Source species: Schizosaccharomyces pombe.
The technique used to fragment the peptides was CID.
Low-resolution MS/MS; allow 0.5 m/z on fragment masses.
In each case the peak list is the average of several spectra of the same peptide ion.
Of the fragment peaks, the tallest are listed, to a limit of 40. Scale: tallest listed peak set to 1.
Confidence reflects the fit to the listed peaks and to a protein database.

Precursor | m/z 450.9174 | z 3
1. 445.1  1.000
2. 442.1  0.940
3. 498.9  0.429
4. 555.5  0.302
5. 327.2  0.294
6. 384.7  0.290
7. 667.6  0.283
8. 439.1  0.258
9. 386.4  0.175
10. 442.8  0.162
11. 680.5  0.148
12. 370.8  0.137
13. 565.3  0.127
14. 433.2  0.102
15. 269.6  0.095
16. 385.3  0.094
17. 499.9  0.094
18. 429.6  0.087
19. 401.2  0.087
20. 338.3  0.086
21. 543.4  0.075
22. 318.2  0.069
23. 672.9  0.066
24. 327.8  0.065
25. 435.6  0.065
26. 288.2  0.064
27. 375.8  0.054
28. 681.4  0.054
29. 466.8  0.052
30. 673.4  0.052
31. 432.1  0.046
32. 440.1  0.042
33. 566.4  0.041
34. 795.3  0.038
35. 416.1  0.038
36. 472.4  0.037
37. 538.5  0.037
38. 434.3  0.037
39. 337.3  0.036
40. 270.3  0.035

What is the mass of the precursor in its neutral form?
By the relation M = (m/z − 1.00728) × 3, M is 1349.730 Da.

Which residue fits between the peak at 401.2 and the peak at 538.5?
The interval measures 137.3 and matches histidine (H), residue mass 137.1.

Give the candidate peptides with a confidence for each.
- QLLLDDDHLLR - almost certain

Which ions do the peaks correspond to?
269.6 → y4++
288.2 → y2
327.2 → y5++ or a3
337.3 → b3-H2O
338.3 → b3-NH3
370.8 → y9+++
384.7 → y6++
401.2 → y3
433.2 → y7-H2O++
442.1 → y7++
445.1 → precursor-H2O+++
498.9 → y8++
538.5 → y4
555.5 → y9++
565.3 → b5-H2O
566.4 → b5-H2O isotope

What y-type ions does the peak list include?
y2, y3, y4, y6, y7, y8 and y9.

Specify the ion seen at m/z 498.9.
m/z 498.9 is labelled y8++, which refers to the last 8 residues (LDDDHLLR), charge 2+.

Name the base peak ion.
The signal at m/z 445.1 corresponds to precursor-H2O+++, namely the whole peptide after loss of water.